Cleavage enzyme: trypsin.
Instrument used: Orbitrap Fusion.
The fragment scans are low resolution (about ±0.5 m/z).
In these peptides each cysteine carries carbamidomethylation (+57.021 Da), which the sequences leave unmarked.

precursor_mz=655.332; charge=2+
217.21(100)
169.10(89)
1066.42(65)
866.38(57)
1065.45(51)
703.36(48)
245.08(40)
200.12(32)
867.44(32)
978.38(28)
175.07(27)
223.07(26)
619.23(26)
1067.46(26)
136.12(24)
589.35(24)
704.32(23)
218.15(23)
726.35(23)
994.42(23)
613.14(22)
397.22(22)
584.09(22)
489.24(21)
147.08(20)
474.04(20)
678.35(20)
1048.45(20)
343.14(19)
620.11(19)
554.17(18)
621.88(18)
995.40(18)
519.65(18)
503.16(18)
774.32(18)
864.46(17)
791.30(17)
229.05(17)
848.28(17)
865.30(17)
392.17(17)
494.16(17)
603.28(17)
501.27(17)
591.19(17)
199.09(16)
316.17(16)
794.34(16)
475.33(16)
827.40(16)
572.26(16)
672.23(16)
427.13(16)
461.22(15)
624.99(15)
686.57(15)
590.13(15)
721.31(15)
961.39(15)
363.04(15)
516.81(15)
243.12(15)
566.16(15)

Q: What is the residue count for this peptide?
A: Residues: 11.

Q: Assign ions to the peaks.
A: 147.08: y_1 +K, 475.33: y_4 +NLT, 589.35: y_5 +N, 703.36: y_6 +N, 866.38: y_7 +Y, 994.42: y_8 +Q, 1065.45: y_9 +A, 245.08: b_2 +IM, 316.17: b_3 +A, 721.31: b_6 +QYN, 572.26: y_5-NH3, 1048.45: y_9-NH3, 427.13: b_4-NH3, 217.21: a_2, 343.14: y_3-H2O or y_6-H2O(2+), 136.12: Y immonium, 704.32: y_6 isotope, 867.44: y_7 isotope, 995.40: y_8 isotope

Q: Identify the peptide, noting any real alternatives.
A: {"IMAQYNNNLTK": "almost certain, 99%"}

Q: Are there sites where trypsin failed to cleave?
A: Missed cleavages: none.

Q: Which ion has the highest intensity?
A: mz=217.21; ion=a_2; description=the first 2 residues (IM), charge 1+, minus CO

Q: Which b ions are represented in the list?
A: b2, b3 and b6.